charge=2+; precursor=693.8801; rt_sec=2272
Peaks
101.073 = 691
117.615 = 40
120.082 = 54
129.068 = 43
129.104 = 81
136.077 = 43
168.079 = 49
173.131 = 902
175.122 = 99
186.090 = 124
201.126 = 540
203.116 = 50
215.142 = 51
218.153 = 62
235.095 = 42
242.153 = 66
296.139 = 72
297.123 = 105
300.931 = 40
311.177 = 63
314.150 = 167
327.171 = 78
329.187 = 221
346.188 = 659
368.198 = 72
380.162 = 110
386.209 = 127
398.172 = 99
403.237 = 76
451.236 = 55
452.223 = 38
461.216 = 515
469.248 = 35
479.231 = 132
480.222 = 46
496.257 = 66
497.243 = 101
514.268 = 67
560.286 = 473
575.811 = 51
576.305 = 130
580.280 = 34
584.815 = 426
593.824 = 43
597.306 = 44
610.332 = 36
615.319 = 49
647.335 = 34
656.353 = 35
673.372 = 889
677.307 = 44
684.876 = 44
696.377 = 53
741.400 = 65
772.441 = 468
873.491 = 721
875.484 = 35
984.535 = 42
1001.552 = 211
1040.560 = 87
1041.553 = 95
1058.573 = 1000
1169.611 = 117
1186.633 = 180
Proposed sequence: SLQGQTVLVDGNR 99%
Formula: C57H99N19O21
Monoisotopic mass: 1385.7263 Da
Bond coverage: 10 of 12
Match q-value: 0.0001
Protein: Alanine racemase (CKN69_09010, A0A7Z8CZR9)
Organism: Carnobacterium divergens
Measured neutral mass: 1385.746 Da
Order not shown by the fragments: S1-L2, G11-N12
Peak identities: 175.122: y1+, 346.188: y3+, 461.216: y4+, 560.286: y5+, 673.372: y6+, 772.441: y7+, 873.491: y8+, 1001.552: y9+, 1058.573: y10+, 1186.633: y11+, 593.824: y11++, 201.126: b2+, 329.187: b3+, 386.209: b4+, 514.268: b5+, 615.319: b6+, 1040.560: y10-H2O+, 1169.611: y11-NH3+, 584.815: y11-H2O++, 311.177: b3-H2O+, 368.198: b4-H2O+, 496.257: b5-H2O+, 497.243: b5-NH3+, 597.306: b6-H2O+, 696.377: b7-H2O+, 173.131: a2+, 684.876: precursor-H2O++, 186.090: int. QG, 242.153: int. LQ, 314.150: int. QGQ, 101.073: immonium Q

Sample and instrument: Sample details: material: bacterial cells; medium: meat simulation medium; time: exponential growth phase. Cleavage enzyme: trypsin. Instrument: Q Exactive HF-X, HCD.